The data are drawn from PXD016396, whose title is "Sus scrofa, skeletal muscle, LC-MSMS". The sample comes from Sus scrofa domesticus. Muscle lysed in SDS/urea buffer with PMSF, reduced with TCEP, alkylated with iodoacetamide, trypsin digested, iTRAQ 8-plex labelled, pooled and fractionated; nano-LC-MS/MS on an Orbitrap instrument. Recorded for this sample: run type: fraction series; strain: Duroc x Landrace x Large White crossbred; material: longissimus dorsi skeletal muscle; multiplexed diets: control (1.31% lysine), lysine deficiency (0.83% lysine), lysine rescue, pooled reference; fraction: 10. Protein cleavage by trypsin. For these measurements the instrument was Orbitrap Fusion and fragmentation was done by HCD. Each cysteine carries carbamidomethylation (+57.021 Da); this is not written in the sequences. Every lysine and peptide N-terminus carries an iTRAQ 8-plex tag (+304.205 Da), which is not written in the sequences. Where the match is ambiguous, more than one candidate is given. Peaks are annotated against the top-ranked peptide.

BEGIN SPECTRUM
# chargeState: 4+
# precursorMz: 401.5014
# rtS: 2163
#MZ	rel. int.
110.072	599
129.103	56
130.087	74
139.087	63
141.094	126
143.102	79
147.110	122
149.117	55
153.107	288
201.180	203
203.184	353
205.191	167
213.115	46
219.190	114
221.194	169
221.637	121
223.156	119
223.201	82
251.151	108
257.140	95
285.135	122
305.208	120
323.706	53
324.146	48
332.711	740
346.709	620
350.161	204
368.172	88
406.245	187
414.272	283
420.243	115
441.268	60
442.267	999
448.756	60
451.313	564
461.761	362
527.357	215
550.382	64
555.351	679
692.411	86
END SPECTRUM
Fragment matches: 451.313 = y_1 | 550.382 = y_2 | 442.267 = b_1 | 221.637 = b_1^2+ | 555.351 = b_2 | 692.411 = b_3 | 346.709 = b_3^2+ | 420.243 = b_4^2+ | 461.761 = b_5-18^2+ | 414.272 = a_1 | 527.357 = a_2 | 110.072 = imm H | 305.208 = tag ion
Ranked matches: {"HLHFTLVK": "99%"}
Modified residues: only the fixed ones
Monoisotopic mass: 1601.9867 Da
Precursor mass error: -6.4 ppm
Matched intensity: 55%
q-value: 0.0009
Residues the ladder does not order: T5-L6